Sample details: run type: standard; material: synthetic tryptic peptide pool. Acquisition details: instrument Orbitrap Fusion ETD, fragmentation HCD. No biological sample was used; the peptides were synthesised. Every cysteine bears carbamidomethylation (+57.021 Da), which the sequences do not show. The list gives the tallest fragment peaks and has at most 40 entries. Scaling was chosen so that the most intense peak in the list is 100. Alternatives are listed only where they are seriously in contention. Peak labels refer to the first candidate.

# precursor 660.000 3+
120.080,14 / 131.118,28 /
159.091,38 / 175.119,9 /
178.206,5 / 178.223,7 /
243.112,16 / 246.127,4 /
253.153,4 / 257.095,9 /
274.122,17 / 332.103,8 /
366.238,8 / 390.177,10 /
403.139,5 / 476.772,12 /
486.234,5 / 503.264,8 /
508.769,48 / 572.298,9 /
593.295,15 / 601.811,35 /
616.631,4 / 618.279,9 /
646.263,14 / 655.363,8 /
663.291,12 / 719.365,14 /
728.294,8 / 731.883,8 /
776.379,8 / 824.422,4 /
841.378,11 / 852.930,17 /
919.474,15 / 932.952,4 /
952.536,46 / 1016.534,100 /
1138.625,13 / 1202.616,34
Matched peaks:
  175.119 y1 +R
  572.298 y4 +HM[Oxidation]L
  719.365 y5 +F
  919.474 y7 +SL
  1016.534 y8 +P
  508.769 y8^2+
  1202.616 y9 +W
  601.811 y9^2+
  731.883 y11^2+ +FI
  824.422 y13^2+ +NA
  852.930 y14^2+ +G
  932.952 y15^2+ +C
  274.122 b2 +LC
  663.291 b6
  776.379 b7 +I
  655.363 y5-CH4SO
  952.536 y8-CH4SO
  476.772 y8-CH4SO^2+
  1138.625 y9-CH4SO
  593.295 y9-NH3^2+
  646.263 b6-NH3
  246.127 a2
  243.112 int(GNA)
  332.103 int(CGN)
  390.177 int(GNAF)
  403.139 int(CGNA)
  120.080 immonium F
  159.091 immonium W
First choice: LCGNAFIWPSLFHM[Oxidation]LR
Match confidence: near certain, 99%
Close rivals: none close
Molecular formula: C92H136N24O21S2; Monoisotopic mass: 1976.9753 Da; Share of listed intensity explained: 83%; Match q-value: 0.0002; Neutral mass: 1976.978 Da